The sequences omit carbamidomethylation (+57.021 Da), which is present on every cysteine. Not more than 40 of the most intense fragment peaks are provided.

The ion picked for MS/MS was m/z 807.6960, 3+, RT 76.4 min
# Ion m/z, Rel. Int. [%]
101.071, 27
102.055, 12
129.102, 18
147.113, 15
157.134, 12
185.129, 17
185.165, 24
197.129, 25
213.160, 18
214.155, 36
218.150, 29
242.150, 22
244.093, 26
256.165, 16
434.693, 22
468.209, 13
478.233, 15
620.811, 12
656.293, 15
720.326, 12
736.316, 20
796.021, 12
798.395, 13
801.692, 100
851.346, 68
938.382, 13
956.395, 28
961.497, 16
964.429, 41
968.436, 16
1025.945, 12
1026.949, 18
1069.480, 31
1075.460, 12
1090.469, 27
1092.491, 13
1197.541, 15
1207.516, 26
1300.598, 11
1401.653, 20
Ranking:
- QLEDERN(+0.98)SLQDQLDEEMEAK	95%
Modifications: deamidation on N7; Elemental formula: C97H157N27O43S; Calculated mass: 2420.0649 Da; Precursor mass error: +0.5 ppm; Explained intensity: 75%; Bond coverage: 11 of 19; Protein: Myosin-11 (Myh11, O08638); Location: 1340-1359; Taxon: Mus musculus; Neutral mass: 2420.066 Da
Peak annotations: 101.071 -> a1, 102.055 -> immonium E, 129.102 -> y1-H2O, 147.113 -> y1, 214.155 -> a2, 218.150 -> y2, 242.150 -> b2, 244.093 -> int(QD), 434.693 -> b7-H2O++, 468.209 -> b4-H2O, 478.233 -> y4, 656.293 -> b11-H2O++, 720.326 -> b12-H2O++, 736.316 -> y6, 801.692 -> parent-H2O+++, 851.346 -> y7, 956.395 -> b8-NH3, 964.429 -> y8, 968.436 -> y16++, 1025.945 -> y17++, 1069.480 -> b9-NH3, 1075.460 -> y9-NH3, 1090.469 -> y18++, 1092.491 -> y9, 1197.541 -> b10-NH3, 1207.516 -> y10

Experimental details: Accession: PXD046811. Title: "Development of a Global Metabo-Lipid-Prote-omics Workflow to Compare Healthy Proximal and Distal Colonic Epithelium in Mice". In terms of species, the sample is from Mus musculus. Recorded for this sample: genotype: wild type; health: healthy. Proteolysis was carried out with trypsin. Data were collected with HCD fragmentation on Q Exactive HF-X.